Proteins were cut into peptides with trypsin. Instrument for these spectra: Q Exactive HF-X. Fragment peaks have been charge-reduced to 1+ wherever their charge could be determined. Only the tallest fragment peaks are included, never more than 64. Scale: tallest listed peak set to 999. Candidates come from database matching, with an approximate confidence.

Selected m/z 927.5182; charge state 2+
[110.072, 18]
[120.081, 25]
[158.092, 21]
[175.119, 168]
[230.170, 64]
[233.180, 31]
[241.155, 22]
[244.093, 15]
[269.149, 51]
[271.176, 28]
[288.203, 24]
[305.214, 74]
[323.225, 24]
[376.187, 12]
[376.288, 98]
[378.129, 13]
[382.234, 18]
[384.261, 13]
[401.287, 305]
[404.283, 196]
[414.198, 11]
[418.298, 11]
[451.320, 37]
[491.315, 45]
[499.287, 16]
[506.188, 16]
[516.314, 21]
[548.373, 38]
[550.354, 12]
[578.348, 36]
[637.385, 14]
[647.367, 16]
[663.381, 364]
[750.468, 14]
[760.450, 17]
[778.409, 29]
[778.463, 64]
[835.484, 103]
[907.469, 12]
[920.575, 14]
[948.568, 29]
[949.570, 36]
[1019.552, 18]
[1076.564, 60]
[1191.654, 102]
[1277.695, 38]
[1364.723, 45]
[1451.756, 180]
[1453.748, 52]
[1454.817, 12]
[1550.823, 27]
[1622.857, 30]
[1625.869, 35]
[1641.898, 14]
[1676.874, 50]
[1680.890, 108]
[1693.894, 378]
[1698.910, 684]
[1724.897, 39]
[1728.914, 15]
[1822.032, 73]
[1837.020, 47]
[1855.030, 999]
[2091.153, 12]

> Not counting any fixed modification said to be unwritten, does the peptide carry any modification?
Yes (a TMTpro tag on the N-terminus).

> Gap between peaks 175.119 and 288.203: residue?
Peak-to-peak difference 113.084; matches leucine or isoleucine (L/I), residue mass 113.084.

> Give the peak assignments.
y1+ +R: 175.12
y2+ +L: 288.20
y3+ +L: 401.29
y4+ +D: 516.31
y5+ +F: 663.38
y6+ +D: 778.41
y8+ +LQ: 1019.55
y9+ +G: 1076.56
b1+ +[TMTpro]-V: 404.28
b2+ +S: 491.32
b3+ +S: 578.35
b5+ +SL: 778.46
b6+ +G: 835.48
b7+ +L: 948.57
b9+ +QD: 1191.65
b11+ +FD: 1453.75
y1-NH3+: 158.09
y2-NH3+: 271.18
y3-NH3+: 384.26
y4-NH3+: 499.29
b4-H2O+: 647.37
b5-H2O+: 760.45
a1+: 376.29
a3+: 550.35
a5+: 750.47
a7+: 920.58
int. FDL: 376.19
int. DFD: 378.13
int. GLQD: 414.20
int. QDFD: 506.19
immonium F: 120.08
intact tag: 305.21

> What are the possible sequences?
* [TMTpro]-VSSSLGLQDFDLLR: near certain, 99%

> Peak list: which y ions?
y1, y2, y3, y4, y5, y6, y8 and y9.

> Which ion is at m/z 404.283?
The ion at m/z 404.283 is b1+, corresponding to the first residue (V), charge 1+.

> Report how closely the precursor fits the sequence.
Calculated m/z: 927.5182; error: 0.0 ppm.

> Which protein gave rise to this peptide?
Protein kinase C iota type (PRKCI, A0A9F5IR15), residues 205 to 218.